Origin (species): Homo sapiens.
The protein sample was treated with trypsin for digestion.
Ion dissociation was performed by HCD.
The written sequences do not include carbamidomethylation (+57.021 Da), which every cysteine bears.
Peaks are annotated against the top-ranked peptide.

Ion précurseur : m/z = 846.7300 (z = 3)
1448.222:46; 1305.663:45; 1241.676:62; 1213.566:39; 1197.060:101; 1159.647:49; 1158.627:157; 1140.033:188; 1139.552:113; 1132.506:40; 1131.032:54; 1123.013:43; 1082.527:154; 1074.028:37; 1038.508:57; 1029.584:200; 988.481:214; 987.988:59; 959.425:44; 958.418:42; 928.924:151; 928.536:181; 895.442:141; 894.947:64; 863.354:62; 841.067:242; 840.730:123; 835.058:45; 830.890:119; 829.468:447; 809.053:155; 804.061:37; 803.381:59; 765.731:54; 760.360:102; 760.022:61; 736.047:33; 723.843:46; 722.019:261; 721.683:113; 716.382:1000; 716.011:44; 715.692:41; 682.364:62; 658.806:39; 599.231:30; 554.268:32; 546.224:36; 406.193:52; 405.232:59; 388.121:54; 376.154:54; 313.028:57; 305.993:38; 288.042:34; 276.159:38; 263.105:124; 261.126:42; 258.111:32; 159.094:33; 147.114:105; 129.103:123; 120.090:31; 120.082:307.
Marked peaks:
ion	m/z
y1	147.114
y2	276.159
y4	554.268
y5	682.364
y11^2	723.843
y13^2	830.890
y14^2	894.947
y15^2	987.988
y16^2	1038.508
y17^3	721.683
y18^2	1139.552
y18^3	760.022
y19^3	809.053
b2	261.126
b3	376.154
b15^2	928.924
y1-18	129.103
y18-17^2	1131.032
b5-18	546.224
b18-18^2	1123.013
precursor-18^3	840.730
precursor-17^3	841.067
Imm-F	120.082
Imm-W	159.094
y17^3 M+1	722.019
y18^3 M+1	760.360
Peptide: (+42.01)-AFDSTWKVDRSENYDKFMEK (prob. 99%)
Modifications: acetylation on the N-terminus
Monoisotopic mass: 2537.1533 Da
Intensity explained: 39%
Cleavages seen: 12 of 19
Taxon: Homo sapiens